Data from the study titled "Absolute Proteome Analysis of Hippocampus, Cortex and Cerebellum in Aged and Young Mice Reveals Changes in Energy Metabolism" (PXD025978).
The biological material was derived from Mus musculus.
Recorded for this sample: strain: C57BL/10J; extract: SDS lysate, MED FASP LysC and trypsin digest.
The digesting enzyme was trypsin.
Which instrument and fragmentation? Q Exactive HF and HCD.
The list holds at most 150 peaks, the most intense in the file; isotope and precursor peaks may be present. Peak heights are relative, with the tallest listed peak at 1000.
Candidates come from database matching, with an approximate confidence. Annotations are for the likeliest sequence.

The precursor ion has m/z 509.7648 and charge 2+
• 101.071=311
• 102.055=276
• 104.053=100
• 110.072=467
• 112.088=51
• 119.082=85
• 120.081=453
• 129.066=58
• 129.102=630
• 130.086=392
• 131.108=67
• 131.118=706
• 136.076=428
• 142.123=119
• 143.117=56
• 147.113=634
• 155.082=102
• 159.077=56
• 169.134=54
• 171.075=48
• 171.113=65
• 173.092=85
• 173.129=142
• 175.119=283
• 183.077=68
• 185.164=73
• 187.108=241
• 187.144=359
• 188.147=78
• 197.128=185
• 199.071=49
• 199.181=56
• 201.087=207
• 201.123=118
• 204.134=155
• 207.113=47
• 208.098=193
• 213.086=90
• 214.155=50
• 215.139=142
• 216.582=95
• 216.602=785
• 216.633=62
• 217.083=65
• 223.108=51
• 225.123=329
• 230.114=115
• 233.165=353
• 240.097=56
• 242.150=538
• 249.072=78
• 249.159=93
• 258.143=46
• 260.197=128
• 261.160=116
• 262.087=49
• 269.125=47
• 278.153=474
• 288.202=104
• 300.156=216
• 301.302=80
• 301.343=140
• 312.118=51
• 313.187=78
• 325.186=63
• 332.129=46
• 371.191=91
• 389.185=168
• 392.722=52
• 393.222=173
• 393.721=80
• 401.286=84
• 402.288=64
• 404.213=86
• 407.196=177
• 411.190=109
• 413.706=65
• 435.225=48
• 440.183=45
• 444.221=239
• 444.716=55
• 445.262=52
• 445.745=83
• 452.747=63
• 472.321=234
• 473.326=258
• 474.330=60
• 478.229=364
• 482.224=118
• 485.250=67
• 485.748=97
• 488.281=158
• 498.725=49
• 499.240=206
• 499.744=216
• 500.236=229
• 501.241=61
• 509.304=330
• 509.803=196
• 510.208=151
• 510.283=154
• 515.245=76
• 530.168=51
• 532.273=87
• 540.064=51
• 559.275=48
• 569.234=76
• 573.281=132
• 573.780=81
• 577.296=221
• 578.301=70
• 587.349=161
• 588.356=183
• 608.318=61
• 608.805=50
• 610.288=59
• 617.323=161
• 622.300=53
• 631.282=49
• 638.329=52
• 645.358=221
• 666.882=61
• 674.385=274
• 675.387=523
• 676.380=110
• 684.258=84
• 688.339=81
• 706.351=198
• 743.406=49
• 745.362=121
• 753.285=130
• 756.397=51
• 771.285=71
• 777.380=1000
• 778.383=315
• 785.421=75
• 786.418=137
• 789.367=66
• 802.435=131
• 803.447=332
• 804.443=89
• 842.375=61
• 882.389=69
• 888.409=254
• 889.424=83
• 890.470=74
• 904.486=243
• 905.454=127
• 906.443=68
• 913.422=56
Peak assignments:
- y1+, 147.113
- y2+, 278.153
- y3+, 407.196
- y4+, 478.229
- y5+, 577.296
- y6+, 706.351
- y7+, 777.380
- b2+, 242.150
- b3+, 313.187
- y1-H2O+, 129.102
- y1-NH3+, 130.086
- y3-H2O+, 389.185
- y6-H2O+, 688.339
- y8-NH3+, 888.409
- y8-H2O++, 444.221
- b2-NH3+, 225.123
- a2+, 214.155
- int(AEV), 300.156
- int(AEM), 332.129
- int(AEVA), 371.191
- immonium Q, 101.071
- immonium E, 102.055
- immonium M, 104.053
- y5+ isotope, 578.301
- y7+ isotope, 778.383
Suggested sequence: LQAEVAEMK, probability 0.99
Matched intensity: 31%
Backbone bonds with an ion: 7 of 8
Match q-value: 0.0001
Measured neutral mass: 1017.515 Da
Likely interfering peptide: IGGHGAEYGAEALER (3+, m/z 510.58): b2+ 171.113, y1+ 175.119, y4+ 488.281, y5+ 617.323, b9+ 842.375, b10+ 913.422